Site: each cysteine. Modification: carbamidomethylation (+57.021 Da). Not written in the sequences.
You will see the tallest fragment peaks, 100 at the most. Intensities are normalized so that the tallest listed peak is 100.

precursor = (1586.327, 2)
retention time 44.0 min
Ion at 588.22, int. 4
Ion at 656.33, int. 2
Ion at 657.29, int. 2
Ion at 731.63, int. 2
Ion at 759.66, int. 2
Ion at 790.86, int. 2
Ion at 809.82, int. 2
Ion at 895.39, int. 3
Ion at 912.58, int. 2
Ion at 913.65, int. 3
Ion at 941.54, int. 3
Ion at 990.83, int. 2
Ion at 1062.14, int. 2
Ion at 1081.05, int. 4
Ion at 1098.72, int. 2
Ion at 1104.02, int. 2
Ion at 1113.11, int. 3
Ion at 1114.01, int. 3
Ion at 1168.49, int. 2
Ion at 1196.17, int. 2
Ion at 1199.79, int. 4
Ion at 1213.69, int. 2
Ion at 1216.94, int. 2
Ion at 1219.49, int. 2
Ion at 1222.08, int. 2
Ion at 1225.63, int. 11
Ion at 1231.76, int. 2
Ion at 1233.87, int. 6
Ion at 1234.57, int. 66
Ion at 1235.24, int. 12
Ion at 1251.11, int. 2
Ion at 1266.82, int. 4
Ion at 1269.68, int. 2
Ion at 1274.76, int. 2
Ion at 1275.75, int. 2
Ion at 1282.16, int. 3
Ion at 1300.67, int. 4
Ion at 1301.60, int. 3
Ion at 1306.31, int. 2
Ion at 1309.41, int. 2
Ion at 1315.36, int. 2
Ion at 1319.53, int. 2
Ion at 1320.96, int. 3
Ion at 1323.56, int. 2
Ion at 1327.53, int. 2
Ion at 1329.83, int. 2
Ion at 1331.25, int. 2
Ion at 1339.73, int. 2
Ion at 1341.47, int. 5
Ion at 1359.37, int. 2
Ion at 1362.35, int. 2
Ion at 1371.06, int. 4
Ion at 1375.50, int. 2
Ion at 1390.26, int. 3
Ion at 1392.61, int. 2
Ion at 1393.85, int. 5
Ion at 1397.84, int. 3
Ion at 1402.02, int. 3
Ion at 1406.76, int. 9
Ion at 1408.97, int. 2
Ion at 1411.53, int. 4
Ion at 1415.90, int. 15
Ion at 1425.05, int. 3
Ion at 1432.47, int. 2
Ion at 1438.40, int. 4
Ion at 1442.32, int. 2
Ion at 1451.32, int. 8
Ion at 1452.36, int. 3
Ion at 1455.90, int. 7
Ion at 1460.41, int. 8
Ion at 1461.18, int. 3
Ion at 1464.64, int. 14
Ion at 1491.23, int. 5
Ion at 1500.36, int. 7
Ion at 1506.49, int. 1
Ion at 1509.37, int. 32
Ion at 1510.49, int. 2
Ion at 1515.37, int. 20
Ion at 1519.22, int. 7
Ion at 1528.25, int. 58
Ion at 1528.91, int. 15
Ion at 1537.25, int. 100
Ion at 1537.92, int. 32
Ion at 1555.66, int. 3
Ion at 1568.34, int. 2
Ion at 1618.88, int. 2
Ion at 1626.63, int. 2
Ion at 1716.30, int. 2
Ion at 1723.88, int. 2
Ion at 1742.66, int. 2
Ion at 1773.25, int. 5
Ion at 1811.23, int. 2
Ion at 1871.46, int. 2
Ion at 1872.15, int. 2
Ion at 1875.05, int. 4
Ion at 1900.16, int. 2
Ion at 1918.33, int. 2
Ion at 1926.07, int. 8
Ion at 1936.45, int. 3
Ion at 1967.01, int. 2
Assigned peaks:
  1199.79 y11
  1300.67 y12
  1081.05 y20++
  1234.57 y23++
  1509.37 y28++
  1225.63 y23-H2O++
  913.65 b10-H3PO4
  1875.05 b19-H3PO4
  1415.90 b28-H3PO4++
  1464.64 b29-H3PO4++ or b28++
  1537.25 precursor-H3PO4++
  1301.60 y12 13C
Assignment: GPPVATT[Phospho]PPLPPHLSAEETPLFLADSVIPK, more likely than not, 75%; or GPPVAT[Phospho]TPPLPPHLSAEETPLFLADSVIPK, less likely, 15%; or GPPVATTPPLPPHLS[Phospho]AEETPLFLADSVIPK, less likely, 10%
Same sequence; the site is what is uncertain.
Organism: Mus musculus

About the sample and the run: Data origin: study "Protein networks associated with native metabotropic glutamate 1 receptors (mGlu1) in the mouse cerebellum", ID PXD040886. The sample material stems from Mus musculus. The peptides come from proteins digested with trypsin. Instrument = LTQ Orbitrap; fragmentation = CID. Fragment m/z values are accurate only to about 0.5.